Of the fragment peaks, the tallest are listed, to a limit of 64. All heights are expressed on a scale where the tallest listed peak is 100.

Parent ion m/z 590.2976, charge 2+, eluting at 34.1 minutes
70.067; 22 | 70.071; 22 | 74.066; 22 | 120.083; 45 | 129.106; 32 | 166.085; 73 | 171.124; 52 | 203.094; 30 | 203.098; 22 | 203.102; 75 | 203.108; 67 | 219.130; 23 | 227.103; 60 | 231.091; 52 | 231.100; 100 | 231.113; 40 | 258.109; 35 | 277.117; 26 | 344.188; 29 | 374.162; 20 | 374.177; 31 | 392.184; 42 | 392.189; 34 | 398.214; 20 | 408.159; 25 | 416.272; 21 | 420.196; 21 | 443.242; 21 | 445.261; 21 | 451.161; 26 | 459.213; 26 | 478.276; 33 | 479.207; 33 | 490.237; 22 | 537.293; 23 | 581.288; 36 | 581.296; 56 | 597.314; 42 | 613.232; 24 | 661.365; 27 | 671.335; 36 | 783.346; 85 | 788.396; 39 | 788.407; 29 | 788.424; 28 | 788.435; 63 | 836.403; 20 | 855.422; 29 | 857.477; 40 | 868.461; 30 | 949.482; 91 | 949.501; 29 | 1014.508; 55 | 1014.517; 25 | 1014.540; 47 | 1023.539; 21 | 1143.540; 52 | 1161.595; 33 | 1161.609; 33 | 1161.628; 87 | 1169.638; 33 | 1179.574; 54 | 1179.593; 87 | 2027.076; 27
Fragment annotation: {"166.085": "y1 +F", "392.184": "y3 +PE", "479.207": "y4 +S", "836.403": "y7 +KTQ", "949.501": "y8 +L", "231.100": "b2 +TE", "344.188": "b3 +L", "788.407": "b7", "443.242": "b8^2+ +P", "1014.508": "b9 +E", "277.117": "y2-H2O", "374.177": "y3-H2O", "203.102": "a2", "581.296": "parent-H2O^2+", "1179.593": "parent", "70.067": "imm. P", "120.083": "imm. F"}
Call: TELKTQSPEF
Match probability: 99%
Modifications: none
Calculated mass: 1178.5819 Da
Error: -1.1 ppm
Bond coverage: 6 of 9
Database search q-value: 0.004
Protein match: Zinc finger protein 768 (ZNF768, Q9H5H4)
Taxon: Homo sapiens
Residues whose order the peaks leave open: T1-E2, K4-Q6

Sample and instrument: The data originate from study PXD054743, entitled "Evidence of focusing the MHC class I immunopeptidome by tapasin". Sample organism: Homo sapiens. Sample details: strain: LCL 721.220; material: B-lymphoblast cell line; genotype: HLA-B*44:05 with tapasin; extract: MHC class I immunoaffinity purified peptides, acid eluted; fraction: 2. Protease treatment was omitted before the peptides were measured. MS/MS acquired on TripleTOF 5600.